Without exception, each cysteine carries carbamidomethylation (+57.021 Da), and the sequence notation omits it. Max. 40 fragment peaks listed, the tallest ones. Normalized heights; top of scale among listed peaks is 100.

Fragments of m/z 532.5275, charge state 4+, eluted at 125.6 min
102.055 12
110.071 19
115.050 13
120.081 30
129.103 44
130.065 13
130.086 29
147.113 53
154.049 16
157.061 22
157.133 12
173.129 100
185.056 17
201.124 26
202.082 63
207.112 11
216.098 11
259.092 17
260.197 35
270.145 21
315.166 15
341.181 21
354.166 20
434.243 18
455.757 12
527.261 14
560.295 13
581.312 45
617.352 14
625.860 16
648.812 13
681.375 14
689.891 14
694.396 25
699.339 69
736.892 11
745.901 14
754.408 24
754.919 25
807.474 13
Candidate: SNLASM[+15.9949]EQQIVHLERDIK
P(correct): 99%
Formula: C89H151N27O31S | Monoisotopic mass: 2126.0790 Da | Error: +0.9 ppm | Intensity explained: 45% | Bond coverage: 9 of 17 | Source protein: Protein diaphanous homolog 2 (DIAPH2, O60879) | Taxon: Homo sapiens
Peak labels:
E immonium	102.055
H immonium	110.071
y(1)-H2O	129.103
y(1)-NH3	130.086
y(1)	147.113
b(2)-NH3	185.056
b(2)	202.082
y(2)	260.197
b(3)	315.166
y(7)^2+	455.757
y(14)^3+	581.312
y(10)-NH3^2+	617.352
y(10)^2+	625.860
y(11)-NH3^2+	681.375
y(11)^2+	689.891
y(12)-NH3^2+	745.901
y(12)^2+	754.408

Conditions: The sample was obtained from Homo sapiens. Sample details: material: colorectal tissue, microdissected cells (FFPE); clinical group: adenoma. The sample was digested using trypsin. Peptides were fragmented with HCD.